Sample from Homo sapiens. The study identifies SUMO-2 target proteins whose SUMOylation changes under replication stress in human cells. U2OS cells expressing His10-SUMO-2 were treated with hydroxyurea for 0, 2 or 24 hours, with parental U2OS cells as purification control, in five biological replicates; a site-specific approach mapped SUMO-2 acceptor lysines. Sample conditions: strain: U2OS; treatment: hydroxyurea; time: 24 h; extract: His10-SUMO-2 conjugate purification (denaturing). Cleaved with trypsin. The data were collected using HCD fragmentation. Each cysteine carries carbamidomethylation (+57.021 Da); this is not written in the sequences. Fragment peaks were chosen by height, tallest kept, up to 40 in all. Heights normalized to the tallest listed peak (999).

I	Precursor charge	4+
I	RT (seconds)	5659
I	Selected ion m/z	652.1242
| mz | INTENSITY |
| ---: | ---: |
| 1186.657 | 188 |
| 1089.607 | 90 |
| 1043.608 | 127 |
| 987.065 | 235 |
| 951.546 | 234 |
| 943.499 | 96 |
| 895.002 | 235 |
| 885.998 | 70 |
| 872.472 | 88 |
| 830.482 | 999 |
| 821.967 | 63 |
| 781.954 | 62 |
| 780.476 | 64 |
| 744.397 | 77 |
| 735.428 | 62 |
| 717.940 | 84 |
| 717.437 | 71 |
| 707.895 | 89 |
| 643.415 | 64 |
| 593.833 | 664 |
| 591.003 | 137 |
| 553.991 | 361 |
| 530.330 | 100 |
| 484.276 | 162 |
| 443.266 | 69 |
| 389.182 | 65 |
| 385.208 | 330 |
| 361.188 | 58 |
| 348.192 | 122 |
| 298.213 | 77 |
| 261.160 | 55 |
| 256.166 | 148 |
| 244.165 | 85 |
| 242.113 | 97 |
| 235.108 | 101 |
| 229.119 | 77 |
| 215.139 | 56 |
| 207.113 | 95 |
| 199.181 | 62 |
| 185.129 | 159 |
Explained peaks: 185.129 -> internal LA | 207.113 -> internal SF-CO | 235.108 -> internal SF | 242.113 -> b3-H2O | 261.160 -> internal FL | 298.213 -> internal LLA | 348.192 -> internal SFL | 389.182 -> b4-H2O | 530.330 -> y5 | 553.991 -> y15^3 | 643.415 -> y6 | 717.437 -> y13^2 | 717.940 -> y13^2+i | 780.476 -> y7 | 781.954 -> y14^2 | 821.967 -> y15-NH3^2 | 830.482 -> y15^2 | 885.998 -> y16-H2O^2 | 895.002 -> y16^2 | 951.546 -> y17^2 | 987.065 -> y18^2 | 1043.608 -> y19^2
Hits:
1. ATSFLLALEPELEARLAHLGVQVK	fairly confident
PTMs: none
Theoretical neutral mass: 2604.4639 Da
Precursor mass error: +1.4 ppm
Bonds covered: 10 of 23
Neutral mass: 2604.468 Da